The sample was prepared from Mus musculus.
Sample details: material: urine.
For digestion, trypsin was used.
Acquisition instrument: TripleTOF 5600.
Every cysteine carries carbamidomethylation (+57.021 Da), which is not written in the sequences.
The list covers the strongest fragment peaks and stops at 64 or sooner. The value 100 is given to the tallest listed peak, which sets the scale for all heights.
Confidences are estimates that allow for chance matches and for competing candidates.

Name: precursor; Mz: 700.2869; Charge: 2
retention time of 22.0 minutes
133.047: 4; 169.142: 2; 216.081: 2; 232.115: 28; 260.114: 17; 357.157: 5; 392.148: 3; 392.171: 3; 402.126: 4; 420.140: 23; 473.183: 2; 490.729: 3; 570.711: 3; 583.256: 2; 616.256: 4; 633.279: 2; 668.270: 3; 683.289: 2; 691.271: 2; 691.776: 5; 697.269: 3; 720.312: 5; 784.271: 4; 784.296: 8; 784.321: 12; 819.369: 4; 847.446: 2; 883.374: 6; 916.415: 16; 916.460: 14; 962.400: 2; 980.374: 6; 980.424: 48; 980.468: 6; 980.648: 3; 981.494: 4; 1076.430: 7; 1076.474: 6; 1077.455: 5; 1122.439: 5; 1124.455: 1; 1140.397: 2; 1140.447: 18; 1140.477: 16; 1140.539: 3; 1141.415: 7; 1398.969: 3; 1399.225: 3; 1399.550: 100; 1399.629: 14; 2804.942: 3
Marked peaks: 697.269 = y5; 784.296 = y6 +S; 883.374 = y7 +V; 980.424 = y8 +P; 1140.447 = y9 +C; 420.140 = b3 +CVC; 616.256 = b5 +PV; 819.369 = y7-CH4SO; 962.400 = y8-H2O; 1122.439 = y9-H2O; 402.126 = b3-H2O; 232.115 = a2; 392.148 = a3; 691.271 = prec-H2O²⁺; 691.776 = prec-NH3²⁺; 1399.550 = prec; 357.157 = int(VCP)
Assignment: CVCPVSNTM[Oxidation]CR (very high)
Elemental formula: C52H90N18O19S4 | Calculated monoisotopic mass: 1398.5512 Da | Precursor mass error: +5.7 ppm | Explained intensity: 59% | Measured neutral mass: 1398.559 Da | Residues whose order the peaks leave open: C1-V2, N7-R11